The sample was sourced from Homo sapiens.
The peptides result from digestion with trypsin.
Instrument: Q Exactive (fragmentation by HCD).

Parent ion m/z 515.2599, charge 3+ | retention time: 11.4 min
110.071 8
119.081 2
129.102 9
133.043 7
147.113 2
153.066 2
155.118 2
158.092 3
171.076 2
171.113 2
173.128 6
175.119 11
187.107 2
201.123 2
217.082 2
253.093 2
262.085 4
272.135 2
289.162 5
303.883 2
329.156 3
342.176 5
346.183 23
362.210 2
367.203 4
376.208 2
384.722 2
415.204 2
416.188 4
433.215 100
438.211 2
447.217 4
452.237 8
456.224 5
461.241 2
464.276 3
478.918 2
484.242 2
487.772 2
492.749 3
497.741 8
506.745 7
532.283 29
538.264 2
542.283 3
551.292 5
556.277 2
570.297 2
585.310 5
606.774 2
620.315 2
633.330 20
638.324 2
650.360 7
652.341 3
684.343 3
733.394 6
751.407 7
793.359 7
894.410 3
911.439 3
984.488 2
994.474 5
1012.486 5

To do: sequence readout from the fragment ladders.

The 3+ precursor ion, m/z 515.2599, has neutral mass 1542.758 Da.

Series: y; read from: C-terminus; start: water plus a proton (19.018):
y1 175.119: +156.101 = R
y? 289.162: +114.043 = perhaps N, or G + G
y? 346.183: +57.021 = G
y? 433.215: +87.032 = S
y? 532.283: +99.068 = V
y? 633.330: +101.047 = T
y? 793.359: +160.029 = C(+57.02)
y? 894.410: +101.051 = T
From the final y ion to the whole peptide (MH+): 649.36 = a gap, not read here

b series from the N-terminal end, starting value H+ (1.007):
b2 171.113: +170.106 = maybe A + V, or G + L/I; order not shown
b? 551.292: +380.179 = a gap, not read here
b? 650.360: +99.068 = V
b? 751.407: +101.047 = T
b? 911.439: +160.032 = C(+57.02)
b? 1012.486: +101.047 = T

Reading, N- to C-terminus: {170.106}{380.179}VTC[Carbamidomethyl]TVSG{114.043}R (unresolved stretches are given as masses).

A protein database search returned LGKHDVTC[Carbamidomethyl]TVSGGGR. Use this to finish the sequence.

LG accounts for the 170.106 gap (calc. 170.106).
KHD accounts for the 380.179 gap (calc. 380.181).
GG accounts for the 114.043 gap (calc. 114.043).
Peptide mass: 1542.757 Da (calculated).

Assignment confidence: 99%
Peak assignments:
mz,ion
110.071,immonium H
133.043,immonium C(cam)
158.092,y1-NH3
171.113,b2
173.128,internal VT-CO
175.119,y1
187.107,internal VS
201.123,internal VT
253.093,internal HD
262.085,internal TC[Carbamidomethyl]
272.135,y3-NH3
289.162,y3
329.156,y4-NH3
346.183,y4
367.203,b7-H2O++
376.208,b7++
415.204,y5-H2O
416.188,y5-NH3
433.215,y5
438.211,internal GKHD
447.217,b8-H2O++
456.224,b8++
497.741,b9-H2O++
506.745,b9++
532.283,y6
551.292,b5
556.277,b10++
633.330,y7
650.360,b6
733.394,b7-H2O
751.407,b7
793.359,y8
894.410,y9
911.439,b8
984.488,a9
994.474,b9-H2O
1012.486,b9